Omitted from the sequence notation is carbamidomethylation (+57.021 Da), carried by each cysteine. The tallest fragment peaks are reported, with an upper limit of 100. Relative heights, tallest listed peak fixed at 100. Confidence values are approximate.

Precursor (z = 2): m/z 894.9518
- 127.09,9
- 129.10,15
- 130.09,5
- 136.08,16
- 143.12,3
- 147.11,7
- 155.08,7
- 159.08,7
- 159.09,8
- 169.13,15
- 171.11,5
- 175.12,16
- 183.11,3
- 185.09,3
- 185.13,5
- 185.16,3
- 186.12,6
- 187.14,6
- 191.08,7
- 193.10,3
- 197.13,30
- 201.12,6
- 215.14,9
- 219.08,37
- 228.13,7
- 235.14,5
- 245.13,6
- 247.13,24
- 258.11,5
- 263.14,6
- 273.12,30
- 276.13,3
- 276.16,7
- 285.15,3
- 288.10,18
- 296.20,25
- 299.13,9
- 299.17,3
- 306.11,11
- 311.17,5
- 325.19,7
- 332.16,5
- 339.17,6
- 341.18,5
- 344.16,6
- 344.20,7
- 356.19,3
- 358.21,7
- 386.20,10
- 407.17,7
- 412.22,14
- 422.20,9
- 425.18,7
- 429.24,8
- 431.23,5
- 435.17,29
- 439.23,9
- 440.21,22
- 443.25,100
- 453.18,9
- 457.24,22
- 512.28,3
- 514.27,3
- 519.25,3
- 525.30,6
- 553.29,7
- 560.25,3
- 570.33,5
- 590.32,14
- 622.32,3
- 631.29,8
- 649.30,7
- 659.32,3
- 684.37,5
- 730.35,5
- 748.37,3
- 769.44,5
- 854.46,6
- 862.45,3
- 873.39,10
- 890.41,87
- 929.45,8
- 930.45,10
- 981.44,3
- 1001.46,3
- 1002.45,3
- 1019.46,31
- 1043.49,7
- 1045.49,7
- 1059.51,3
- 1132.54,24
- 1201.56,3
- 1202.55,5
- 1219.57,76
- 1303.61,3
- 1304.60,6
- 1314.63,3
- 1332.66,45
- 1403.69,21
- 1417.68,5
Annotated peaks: int(ISLE) = 443.25; y8 = 890.41; y11 = 1219.57; y12 = 1332.66; y9 = 1019.46; b3 = 273.12; y10 = 1132.54; b5-NH3 = 440.21; b5 = 457.24; y13 = 1403.69; y1 = 175.12; b4 = 386.20; y8-NH3 = 873.39; b5-H2O = 439.23; a5 = 429.24; y3-NH3 = 358.21; b2 = 159.08; b6-NH3 = 553.29; a3 = 245.13; b6 = 570.33; y11-NH3 = 1202.55; int(NLA) = 299.17; int(GNL) = 285.15; int(GNLA) = 356.19; y11-H2O = 1201.56
Interpretation: TGNLAISLEPCNSGLSR [99%]
Formula: C73H125N23O27S
Calculated monoisotopic mass: 1787.8836 Da
Mass error: +3.0 ppm
Species: Phaeodactylum tricornutum
Measured neutral mass: 1787.889 Da

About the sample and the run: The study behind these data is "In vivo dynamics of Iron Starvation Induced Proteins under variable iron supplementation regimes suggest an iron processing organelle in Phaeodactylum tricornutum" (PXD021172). The analysed material came from Phaeodactylum tricornutum. Peptides were generated by digestion with trypsin. Instrument: Q Exactive Plus.